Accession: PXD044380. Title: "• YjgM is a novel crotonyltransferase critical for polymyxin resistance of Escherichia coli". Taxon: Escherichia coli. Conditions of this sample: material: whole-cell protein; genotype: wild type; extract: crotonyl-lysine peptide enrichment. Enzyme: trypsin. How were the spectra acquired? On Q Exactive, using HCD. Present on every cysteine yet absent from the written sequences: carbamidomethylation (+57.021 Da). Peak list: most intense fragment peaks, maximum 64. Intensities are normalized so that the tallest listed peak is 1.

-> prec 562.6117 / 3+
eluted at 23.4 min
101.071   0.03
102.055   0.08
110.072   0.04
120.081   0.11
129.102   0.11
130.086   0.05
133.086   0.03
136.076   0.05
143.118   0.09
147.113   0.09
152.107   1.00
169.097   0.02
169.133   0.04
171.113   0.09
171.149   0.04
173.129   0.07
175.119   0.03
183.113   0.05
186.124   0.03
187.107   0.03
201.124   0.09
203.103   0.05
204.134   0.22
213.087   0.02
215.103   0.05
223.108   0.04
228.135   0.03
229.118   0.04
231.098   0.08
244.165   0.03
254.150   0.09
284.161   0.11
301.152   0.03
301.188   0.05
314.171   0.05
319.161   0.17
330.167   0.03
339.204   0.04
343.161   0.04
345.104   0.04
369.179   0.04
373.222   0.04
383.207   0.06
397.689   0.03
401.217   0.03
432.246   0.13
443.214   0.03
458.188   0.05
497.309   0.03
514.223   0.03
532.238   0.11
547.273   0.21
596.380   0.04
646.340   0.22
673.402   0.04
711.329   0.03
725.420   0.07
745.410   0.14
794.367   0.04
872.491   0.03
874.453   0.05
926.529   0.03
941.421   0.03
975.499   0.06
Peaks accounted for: 102.055: immonium E; 129.102: y_1-H2O; 130.086: y_1-NH3; 143.118: a_2; 147.113: y_1; 171.113: b_2; 186.124: y_2-H2O; 187.107: y_2-NH3; 204.134: y_2; 228.135: b_3; 301.152: y_3-H2O; 314.171: internal VVD; 319.161: y_3; 330.167: internal TEV; 343.161: b_4; 345.104: internal GGDD; 369.179: internal DGK(+68.03); 397.689: b_8-H2O(2+); 432.246: y_4; 443.214: internal EVVD; 458.188: b_5; 547.273: y_5; 646.340: y_6; 711.329: b_7; 745.410: y_7; 794.367: b_8-H2O; 874.453: y_8; 941.421: b_9; 975.499: y_9
Top hit: LGGDDGK(+68.03)TEVVDIDGK
Conf.: 99%
Modified residues: crotonylation on K7 | Elemental formula: C71H116N18O29 | Intensity explained: 45% | Cleavages seen: 13 of 15 | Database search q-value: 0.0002 | Organism: Escherichia coli